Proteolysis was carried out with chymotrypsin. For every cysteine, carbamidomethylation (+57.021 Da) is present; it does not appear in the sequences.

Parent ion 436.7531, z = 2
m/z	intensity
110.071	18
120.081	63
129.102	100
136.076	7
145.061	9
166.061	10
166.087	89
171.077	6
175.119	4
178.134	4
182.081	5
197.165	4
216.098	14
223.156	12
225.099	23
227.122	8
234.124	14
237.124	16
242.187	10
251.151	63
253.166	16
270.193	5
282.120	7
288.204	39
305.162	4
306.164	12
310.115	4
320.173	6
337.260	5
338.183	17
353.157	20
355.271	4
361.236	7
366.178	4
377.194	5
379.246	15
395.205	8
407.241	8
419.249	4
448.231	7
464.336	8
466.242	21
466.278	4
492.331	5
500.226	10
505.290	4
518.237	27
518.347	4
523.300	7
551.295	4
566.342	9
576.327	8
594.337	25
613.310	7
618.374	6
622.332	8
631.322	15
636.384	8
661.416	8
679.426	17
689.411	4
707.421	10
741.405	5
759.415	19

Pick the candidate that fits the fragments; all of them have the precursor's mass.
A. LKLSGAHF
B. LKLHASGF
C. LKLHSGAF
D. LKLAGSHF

C, that is, LKLHSGAF. b and y ions with a match: 7 for A, 8 for B, 10 for C and 7 for D.

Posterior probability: 99%
Peaks accounted for: y1 at 166.087, y2 at 237.124, y5 at 518.237, y6 at 631.322, y7 at 759.415, b2 at 242.187, b3 at 355.271, b4 at 492.331, b6 at 636.384, b7 at 707.421, y5-H2O at 500.226, y6-H2O at 613.310, y7-H2O at 741.405, b3-H2O at 337.260, b6-H2O at 618.374, b7-H2O at 689.411, a4 at 464.336, a7 at 679.426, internal SGA at 216.098, internal HSG at 282.120, internal LHS-H2O at 320.173, internal LHS at 338.183, internal HSGA at 353.157, internal KLH at 379.246, internal LHSG at 395.205, internal KLHS at 466.278, immonium H at 110.071, immonium F at 120.081